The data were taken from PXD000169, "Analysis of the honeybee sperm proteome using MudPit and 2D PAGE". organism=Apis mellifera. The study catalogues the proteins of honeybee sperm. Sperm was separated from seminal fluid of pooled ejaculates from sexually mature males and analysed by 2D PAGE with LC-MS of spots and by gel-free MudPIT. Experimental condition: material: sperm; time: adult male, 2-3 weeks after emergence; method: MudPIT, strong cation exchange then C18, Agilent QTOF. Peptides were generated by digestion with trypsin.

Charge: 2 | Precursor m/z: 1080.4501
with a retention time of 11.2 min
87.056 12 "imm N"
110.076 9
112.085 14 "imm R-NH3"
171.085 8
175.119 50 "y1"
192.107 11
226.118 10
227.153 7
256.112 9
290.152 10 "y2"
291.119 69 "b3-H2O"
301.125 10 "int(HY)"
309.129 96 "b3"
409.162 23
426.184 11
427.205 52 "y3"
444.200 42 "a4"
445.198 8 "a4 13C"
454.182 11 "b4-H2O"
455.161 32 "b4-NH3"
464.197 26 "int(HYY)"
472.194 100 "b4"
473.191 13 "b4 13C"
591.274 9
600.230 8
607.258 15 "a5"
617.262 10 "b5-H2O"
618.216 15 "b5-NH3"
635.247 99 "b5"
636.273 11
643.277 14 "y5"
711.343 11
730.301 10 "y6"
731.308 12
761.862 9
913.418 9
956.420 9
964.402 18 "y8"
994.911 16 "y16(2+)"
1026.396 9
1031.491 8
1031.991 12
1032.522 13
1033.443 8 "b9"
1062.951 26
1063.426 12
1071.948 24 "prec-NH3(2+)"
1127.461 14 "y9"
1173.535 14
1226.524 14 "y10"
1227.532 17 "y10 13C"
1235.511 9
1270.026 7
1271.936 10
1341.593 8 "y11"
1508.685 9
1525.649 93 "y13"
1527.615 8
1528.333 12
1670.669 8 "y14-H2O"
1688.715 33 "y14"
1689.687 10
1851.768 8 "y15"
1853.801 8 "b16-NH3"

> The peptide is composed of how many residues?
A total of 18 residues.

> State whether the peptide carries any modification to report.
Negative.

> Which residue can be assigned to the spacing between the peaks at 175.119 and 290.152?
The distance between the peaks is 115.033, which fits the residue mass of aspartate (D), 115.027.

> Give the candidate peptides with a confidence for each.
{"GNHYYPSDVYAYSTDHDR": "99%"}

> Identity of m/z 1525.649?
m/z 1525.649 is labelled y13, which refers to the last 13 residues (PSDVYAYSTDHDR), charge 1+.

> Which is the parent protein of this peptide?
acid phosphatase (100577516, A0A7M7GUP2), residues 97 to 114.

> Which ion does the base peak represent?
m/z 472.194 is identified as b4, representing the first 4 residues (GNHY), charge 1+.